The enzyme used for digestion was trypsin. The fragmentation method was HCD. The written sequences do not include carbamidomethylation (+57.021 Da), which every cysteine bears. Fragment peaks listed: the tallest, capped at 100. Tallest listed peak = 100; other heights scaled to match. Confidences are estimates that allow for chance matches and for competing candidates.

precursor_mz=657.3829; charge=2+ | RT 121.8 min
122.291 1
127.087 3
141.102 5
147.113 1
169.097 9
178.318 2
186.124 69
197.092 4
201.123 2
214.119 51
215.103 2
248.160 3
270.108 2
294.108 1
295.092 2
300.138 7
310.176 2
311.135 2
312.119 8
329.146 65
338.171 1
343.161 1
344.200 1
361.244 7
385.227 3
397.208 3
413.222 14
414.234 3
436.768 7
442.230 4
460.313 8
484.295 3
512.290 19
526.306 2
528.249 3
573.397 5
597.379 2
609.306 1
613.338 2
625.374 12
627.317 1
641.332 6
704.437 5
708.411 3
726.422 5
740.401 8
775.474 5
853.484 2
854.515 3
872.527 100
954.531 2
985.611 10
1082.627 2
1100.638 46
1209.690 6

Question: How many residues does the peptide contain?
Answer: Its length is 12 residues.

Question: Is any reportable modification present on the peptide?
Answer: None.

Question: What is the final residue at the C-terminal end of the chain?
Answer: K (lysine).

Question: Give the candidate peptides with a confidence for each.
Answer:
1) NVDIPAMLVLTK: highly likely

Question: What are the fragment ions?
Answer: y1 at 147.113; y2 at 248.160; y3 at 361.244; y4 at 460.313; y5 at 573.397; y6 at 704.437; y7 at 775.474; y8 at 872.527; y8²⁺ at 436.768; y9 at 985.611; y10 at 1100.638; b2 at 214.119; b3 at 329.146; b4 at 442.230; y8-H2O at 854.515; y10-H2O at 1082.627; b2-NH3 at 197.092; b3-H2O at 311.135; b3-NH3 at 312.119; a2 at 186.124; a4 at 414.234; internal PA-CO at 141.102; internal PA at 169.097; internal VD at 215.103; internal PAM at 300.138; internal MLV at 344.200; internal DIPA at 397.208; internal IPAM at 413.222; internal PAMLV at 512.290; internal PAMLVL at 625.374

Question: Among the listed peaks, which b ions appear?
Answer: b2, b3 and b4.

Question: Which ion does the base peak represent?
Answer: The peak at m/z 872.527 comes from y8, that is, the last 8 residues (PAMLVLTK), charge 1+.

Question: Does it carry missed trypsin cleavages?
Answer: No, none.